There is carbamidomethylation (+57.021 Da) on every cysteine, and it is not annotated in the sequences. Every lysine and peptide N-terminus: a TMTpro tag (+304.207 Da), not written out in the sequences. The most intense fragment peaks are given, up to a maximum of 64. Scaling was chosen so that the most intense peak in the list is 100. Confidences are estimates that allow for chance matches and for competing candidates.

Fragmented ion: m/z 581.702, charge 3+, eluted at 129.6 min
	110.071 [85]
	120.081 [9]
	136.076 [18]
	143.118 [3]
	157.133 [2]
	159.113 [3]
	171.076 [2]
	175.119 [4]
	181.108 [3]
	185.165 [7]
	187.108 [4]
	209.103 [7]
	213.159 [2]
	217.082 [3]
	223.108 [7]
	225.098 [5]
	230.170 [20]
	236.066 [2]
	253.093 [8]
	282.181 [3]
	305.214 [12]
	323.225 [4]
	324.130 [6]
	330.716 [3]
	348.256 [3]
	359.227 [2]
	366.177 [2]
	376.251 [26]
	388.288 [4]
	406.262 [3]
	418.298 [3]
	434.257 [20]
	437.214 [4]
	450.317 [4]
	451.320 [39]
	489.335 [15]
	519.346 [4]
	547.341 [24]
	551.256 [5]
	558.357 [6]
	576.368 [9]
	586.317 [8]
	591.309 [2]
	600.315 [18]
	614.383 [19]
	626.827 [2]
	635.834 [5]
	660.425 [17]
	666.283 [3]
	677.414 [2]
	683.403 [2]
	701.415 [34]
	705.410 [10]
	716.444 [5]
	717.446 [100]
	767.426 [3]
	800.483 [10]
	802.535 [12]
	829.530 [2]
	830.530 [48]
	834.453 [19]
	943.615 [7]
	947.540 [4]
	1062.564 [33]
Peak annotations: b4 717.446, b5 830.530, y1 451.320, y3 701.415, b2 547.341, b1 434.257, y2 614.383, imm. Y 136.076, b3 660.425, a5 802.535, whole tag 305.214, y4 800.483, b6 943.615, LV-CO internal 185.165, VS internal 187.108, a2 519.346, a1 406.262, VS-CO internal 159.113, y3-H2O 683.403, LV internal 213.159
Top hit: ELLGILVSYK (50%) or EILGIIVSYK (50%)
Observed mass: 1742.084 Da

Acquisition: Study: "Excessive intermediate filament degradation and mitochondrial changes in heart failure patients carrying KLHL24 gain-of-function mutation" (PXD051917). In terms of species, the sample is from Homo sapiens. The sample was digested using trypsin. Run on Orbitrap Exploris 480, fragmented with HCD.